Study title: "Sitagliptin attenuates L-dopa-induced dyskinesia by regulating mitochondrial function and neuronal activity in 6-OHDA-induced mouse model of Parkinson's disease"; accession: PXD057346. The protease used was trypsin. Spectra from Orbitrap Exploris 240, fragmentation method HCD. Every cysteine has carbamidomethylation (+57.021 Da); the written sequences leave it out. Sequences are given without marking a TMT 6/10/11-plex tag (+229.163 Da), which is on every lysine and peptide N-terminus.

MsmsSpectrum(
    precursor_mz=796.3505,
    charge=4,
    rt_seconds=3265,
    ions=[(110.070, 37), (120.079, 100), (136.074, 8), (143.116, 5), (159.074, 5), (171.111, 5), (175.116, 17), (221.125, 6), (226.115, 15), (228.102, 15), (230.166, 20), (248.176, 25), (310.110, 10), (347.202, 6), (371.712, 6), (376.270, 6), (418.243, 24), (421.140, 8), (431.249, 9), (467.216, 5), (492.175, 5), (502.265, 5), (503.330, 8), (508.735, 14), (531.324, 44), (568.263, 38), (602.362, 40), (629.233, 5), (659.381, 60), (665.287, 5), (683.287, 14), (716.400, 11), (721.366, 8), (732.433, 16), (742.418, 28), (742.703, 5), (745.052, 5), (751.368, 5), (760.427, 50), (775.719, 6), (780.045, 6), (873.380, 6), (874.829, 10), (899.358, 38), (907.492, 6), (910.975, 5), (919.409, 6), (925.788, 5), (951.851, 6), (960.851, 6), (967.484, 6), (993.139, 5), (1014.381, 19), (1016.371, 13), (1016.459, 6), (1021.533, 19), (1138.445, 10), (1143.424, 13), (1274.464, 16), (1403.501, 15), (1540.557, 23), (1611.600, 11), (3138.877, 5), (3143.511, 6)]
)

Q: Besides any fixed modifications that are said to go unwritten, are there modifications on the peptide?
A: Reportable modification: yes; deamidation on N20.

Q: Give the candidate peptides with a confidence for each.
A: STLAGTFGGLQGDHAHEMEN[Deamidated]SEDTYER (99%)

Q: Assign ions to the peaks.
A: {"175.116": "y_1", "467.216": "y_3", "568.263": "y_4", "683.287": "y_5", "899.358": "y_7", "1014.381": "y_8", "1143.424": "y_9", "1274.464": "y_10", "1403.501": "y_11", "1540.557": "y_12", "1611.600": "y_13", "874.829": "y_14^2+", "960.851": "y_16^2+", "1138.445": "y_20^2+", "418.243": "b_2", "531.324": "b_3", "602.362": "b_4", "659.381": "b_5", "760.427": "b_6", "907.492": "b_7", "1021.533": "b_9", "951.851": "y_16-H2O^2+", "1016.371": "y_17-NH3^2+", "742.418": "b_6-H2O", "503.330": "a_3", "732.433": "a_6", "143.116": "internal GL-CO", "159.074": "internal GT", "171.111": "internal GL", "310.110": "internal GDH", "110.070": "H immonium", "120.079": "F immonium", "136.074": "Y immonium", "230.166": "whole tag"}

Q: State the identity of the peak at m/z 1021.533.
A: The peak at m/z 1021.533 belongs to b_9, i.e. the first 9 residues (STLAGTFGG), charge 1+.

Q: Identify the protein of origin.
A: GTP-binding protein REM 2 (Rem2, Q8VEL9), residues 129 to 155.

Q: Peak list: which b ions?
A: b2, b3, b4, b5, b6, b7 and b9.

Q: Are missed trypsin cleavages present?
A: No.